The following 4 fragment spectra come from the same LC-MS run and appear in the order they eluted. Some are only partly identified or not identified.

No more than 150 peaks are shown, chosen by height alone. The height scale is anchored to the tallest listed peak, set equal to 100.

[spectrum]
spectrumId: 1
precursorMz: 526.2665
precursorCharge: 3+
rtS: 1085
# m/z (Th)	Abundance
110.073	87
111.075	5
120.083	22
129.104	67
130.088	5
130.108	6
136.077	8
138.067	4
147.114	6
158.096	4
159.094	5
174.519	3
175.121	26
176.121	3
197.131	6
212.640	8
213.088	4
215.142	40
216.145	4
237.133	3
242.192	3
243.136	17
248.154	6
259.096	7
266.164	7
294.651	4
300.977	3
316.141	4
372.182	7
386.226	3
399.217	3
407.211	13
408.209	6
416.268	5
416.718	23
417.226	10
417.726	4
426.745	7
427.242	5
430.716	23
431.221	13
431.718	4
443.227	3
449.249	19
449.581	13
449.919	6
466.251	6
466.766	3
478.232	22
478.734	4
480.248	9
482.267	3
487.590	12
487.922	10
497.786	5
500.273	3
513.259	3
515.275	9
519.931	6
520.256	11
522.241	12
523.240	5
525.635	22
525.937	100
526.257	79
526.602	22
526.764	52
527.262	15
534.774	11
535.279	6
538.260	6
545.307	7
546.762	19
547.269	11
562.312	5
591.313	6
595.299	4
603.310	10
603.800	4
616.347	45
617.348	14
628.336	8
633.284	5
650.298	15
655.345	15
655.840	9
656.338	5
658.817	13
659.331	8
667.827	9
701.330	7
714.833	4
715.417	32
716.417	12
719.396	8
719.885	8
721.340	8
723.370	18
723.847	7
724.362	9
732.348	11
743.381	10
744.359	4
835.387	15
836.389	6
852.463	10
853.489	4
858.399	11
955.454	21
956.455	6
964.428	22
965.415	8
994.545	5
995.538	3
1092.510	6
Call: LEEIKENAQDTMR (0.99)
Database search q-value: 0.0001; Measured neutral mass: 1575.778 Da
Annotation: 175.121 (y1); 407.211 (y3); 522.241 (y4); 650.298 (y5); 721.340 (y6); 835.387 (y7); 964.428 (y8); 1092.510 (y9); 546.762 (y9++); 603.310 (y10++); 667.827 (y11++); 732.348 (y12++); 243.136 (b2); 372.182 (b3); 158.096 (y1-NH3); 633.284 (y5-NH3); 538.260 (y9-NH3++); 658.817 (y11-H2O++); 723.847 (y12-NH3++); 215.142 (a2); 520.256 (precursor-H2O+++); 443.227 (KENA internal); 216.145 (a2 iso1); 523.240 (y4 iso1); 547.269 (y9++ iso1); 836.389 (y7 iso1)

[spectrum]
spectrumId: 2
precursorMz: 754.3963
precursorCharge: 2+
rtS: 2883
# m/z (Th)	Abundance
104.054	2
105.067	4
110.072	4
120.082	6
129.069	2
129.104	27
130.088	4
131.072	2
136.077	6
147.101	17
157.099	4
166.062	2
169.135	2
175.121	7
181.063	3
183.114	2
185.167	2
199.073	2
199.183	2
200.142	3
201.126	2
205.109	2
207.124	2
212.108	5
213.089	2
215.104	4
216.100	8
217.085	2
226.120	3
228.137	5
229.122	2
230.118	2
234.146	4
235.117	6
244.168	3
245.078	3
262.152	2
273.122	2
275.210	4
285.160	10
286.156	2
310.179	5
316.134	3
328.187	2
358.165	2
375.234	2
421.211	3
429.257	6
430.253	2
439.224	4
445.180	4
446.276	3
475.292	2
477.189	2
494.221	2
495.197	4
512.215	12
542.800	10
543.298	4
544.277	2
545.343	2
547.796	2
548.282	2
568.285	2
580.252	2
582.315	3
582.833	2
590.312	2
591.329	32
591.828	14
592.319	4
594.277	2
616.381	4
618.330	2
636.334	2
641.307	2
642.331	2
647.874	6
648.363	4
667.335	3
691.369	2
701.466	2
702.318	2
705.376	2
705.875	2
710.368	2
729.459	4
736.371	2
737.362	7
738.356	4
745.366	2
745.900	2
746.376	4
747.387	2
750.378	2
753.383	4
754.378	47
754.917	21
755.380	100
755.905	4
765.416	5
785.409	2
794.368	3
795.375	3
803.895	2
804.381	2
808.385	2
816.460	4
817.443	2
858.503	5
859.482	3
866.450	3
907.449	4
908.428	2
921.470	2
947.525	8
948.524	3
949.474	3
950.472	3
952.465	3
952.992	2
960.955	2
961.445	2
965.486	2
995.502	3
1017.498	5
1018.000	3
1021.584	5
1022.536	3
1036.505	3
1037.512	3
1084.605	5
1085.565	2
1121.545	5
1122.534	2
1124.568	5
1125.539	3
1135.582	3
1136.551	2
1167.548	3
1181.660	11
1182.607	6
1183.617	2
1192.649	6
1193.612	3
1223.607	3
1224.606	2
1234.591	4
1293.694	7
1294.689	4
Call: GVQVEEIYDLQSK (0.99)
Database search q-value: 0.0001; Measured neutral mass: 1506.778 Da
Annotation: 234.146 (y2); 475.292 (y4); 590.312 (y5); 866.450 (y7); 995.502 (y8); 1124.568 (y9); 1223.607 (y10); 157.099 (b2); 285.160 (b3); 130.088 (y1-NH3); 667.335 (y11-H2O++); 738.356 (b7-NH3); 129.104 (a2); 745.366 (precursor-H2O++); 136.077 (Y immonium); 1224.606 (y10 iso1)

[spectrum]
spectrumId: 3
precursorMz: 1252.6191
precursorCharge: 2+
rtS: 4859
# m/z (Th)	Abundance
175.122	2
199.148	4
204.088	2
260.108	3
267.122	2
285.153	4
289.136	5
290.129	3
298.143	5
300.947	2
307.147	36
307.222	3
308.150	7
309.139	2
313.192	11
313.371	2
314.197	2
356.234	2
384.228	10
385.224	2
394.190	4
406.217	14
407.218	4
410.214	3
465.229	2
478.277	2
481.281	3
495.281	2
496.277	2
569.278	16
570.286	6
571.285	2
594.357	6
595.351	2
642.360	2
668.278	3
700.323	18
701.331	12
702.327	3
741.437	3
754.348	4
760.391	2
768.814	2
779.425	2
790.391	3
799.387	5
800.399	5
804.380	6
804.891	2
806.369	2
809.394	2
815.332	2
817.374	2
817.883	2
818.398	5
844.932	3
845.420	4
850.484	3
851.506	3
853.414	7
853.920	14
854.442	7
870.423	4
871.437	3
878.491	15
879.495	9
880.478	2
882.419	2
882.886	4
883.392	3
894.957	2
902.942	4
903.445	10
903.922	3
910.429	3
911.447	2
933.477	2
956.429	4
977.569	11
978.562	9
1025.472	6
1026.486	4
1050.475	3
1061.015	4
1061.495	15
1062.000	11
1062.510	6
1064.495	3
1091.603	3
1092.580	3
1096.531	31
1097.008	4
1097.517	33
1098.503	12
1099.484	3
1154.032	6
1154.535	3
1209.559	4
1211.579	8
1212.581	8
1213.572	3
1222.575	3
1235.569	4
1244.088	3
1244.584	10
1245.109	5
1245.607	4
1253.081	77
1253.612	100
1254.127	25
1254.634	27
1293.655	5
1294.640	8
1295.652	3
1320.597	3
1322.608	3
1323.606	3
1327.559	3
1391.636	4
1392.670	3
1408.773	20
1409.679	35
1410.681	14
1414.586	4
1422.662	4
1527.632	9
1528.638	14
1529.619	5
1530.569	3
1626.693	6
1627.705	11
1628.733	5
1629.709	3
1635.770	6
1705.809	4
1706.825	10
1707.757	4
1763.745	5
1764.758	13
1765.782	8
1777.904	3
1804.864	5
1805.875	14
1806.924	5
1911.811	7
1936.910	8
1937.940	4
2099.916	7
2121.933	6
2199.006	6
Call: VVNAPIFHVNSDDPEAVMYVC[Carbamidomethyl]K (0.99)
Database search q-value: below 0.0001; Measured neutral mass: 2503.224 Da
Annotation: 307.147 (y2); 406.217 (y3); 569.278 (y4); 700.323 (y5); 799.387 (y6); 870.423 (y7); 1096.531 (y9); 1527.632 (y13); 1626.693 (y14); 1763.745 (y15); 1061.015 (y18++); 199.148 (b2); 313.192 (b3); 384.228 (b4); 481.281 (b5); 594.357 (b6); 741.437 (b7); 878.491 (b8); 977.569 (b9); 1091.603 (b10); 1293.655 (b12); 817.883 (b15++); 1705.809 (b16); 853.414 (b16++); 1804.864 (b17); 902.942 (b17++); 289.136 (y2-H2O); 1391.636 (b13-NH3); 809.394 (b15-NH3++); 1244.088 (precursor-NH3++); 298.143 (PEA internal); 308.150 (y2 iso1); 314.197 (b3 iso1); 407.218 (y3 iso1); 570.286 (y4 iso1); 571.285 (y4 iso2); 701.331 (y5 iso1); 853.920 (b16++ iso1); 879.495 (b8 iso1); 1528.638 (y13 iso1); 1627.705 (y14 iso1)

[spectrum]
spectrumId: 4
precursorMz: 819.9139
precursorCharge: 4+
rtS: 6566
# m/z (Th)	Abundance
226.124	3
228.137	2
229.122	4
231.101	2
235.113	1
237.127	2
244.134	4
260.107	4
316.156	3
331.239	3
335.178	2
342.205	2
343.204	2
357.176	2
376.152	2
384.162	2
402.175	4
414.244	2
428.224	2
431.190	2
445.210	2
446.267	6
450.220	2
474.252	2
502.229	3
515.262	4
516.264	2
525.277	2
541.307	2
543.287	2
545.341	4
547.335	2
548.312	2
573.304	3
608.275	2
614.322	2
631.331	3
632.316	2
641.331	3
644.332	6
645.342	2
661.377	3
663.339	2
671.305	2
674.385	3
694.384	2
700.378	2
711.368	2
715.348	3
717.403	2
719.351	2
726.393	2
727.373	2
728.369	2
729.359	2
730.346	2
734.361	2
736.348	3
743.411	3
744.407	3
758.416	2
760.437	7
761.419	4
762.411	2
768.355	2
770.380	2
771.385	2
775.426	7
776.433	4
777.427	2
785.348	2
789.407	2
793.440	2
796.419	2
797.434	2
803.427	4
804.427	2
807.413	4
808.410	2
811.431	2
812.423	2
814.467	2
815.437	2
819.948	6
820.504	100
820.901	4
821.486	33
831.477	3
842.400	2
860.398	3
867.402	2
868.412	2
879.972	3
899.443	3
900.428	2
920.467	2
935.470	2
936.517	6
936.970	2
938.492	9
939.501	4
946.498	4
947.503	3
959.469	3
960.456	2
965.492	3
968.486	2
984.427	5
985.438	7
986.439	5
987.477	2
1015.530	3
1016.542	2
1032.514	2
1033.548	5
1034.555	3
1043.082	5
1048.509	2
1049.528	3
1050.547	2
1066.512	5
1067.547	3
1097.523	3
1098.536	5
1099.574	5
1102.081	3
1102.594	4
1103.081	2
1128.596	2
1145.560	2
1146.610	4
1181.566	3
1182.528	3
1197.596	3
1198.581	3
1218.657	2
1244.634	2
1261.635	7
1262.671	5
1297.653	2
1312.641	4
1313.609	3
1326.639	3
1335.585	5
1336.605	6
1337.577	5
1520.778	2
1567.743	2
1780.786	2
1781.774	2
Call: GENINIC[Carbamidomethyl]WSPDGQTIAVGNKDDVVTFIDAK (0.60)
Measured neutral mass: 3275.626 Da
Annotation: 446.267 (y4); 694.384 (y6); 793.440 (y7); 711.368 (y13++); 796.419 (y15++); 1102.081 (y21++); 641.331 (b6); 316.156 (y3-NH3); 775.426 (y7-H2O); 776.433 (y7-H2O iso1)

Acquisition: The origin of the sample is Homo sapiens. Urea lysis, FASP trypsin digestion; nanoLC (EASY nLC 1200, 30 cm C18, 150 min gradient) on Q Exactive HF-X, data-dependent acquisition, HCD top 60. Sample details: strain: HK-2; material: cells. Cleaved with trypsin. The peptide ions were fragmented by HCD.